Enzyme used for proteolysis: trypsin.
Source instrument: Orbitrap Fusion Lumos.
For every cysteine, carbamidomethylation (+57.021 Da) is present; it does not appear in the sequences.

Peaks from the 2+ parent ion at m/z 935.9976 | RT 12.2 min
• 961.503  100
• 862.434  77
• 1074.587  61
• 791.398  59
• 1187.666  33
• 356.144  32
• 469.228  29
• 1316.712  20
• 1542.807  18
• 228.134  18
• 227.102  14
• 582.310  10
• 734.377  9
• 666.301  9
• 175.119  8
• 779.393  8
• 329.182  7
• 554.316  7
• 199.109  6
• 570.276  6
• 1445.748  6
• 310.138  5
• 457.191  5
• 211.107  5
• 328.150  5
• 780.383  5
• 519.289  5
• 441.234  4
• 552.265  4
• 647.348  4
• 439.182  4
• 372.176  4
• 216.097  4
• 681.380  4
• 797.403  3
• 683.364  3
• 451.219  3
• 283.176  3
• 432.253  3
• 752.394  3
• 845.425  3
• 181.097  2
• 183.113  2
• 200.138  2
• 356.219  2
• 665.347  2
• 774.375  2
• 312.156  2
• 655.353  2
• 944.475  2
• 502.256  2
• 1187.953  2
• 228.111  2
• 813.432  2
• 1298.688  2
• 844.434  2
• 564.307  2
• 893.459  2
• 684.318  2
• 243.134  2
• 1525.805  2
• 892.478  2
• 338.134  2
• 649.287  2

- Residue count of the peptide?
  18 amino acid residues.

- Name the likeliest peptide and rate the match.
    LNTPEELIVAGSQSGSIR	0.99

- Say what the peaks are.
  y(1) = 175.119; TP-H2O internal = 181.097; TP internal = 199.109; a(2) = 200.138; b(2)-NH3 = 211.107; NT internal = 216.097; PE internal = 227.102; b(2) = 228.134; EL internal = 243.134; TPE-H2O internal = 310.138; b(3)-NH3 = 312.156; TPE internal = 328.150; b(3) = 329.182; PEE-H2O internal = 338.134; PEE internal = 356.144; ELI internal = 356.219; EEL internal = 372.176; y(4) = 432.253; TPEE internal = 457.191; PEEL internal = 469.228; y(5)-NH3 = 502.256; y(5) = 519.289; PEELI internal = 582.310; y(6) = 647.348; b(6)-H2O = 666.301; PEELIV internal = 681.380; b(6) = 684.318; y(7) = 734.377; y(8)-NH3 = 774.375; b(7)-H2O = 779.393; b(7)-NH3 = 780.383; y(8) = 791.398; b(7) = 797.403; y(16)-H2O++ = 813.432; y(9) = 862.434; b(8)-H2O = 892.478; b(8)-NH3 = 893.459; y(10)-NH3 = 944.475; y(10) = 961.503; y(11) = 1074.587; y(12) = 1187.666; y(13) = 1316.712; y(14) = 1445.748; y(15) = 1542.807

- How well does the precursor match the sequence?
  With a calculated m/z of 935.9971, the error comes to +0.6 ppm.

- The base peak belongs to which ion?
  You are looking at y(10) at m/z 961.503, which corresponds to the last 10 residues (VAGSQSGSIR), charge 1+.

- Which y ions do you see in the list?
  y1, y4, y5, y6, y7, y8, y9, y10, y11, y12, y13, y14 and y15.

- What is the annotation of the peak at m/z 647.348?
  At m/z 647.348 the ion is y(6), which denotes the last 6 residues (QSGSIR), charge 1+.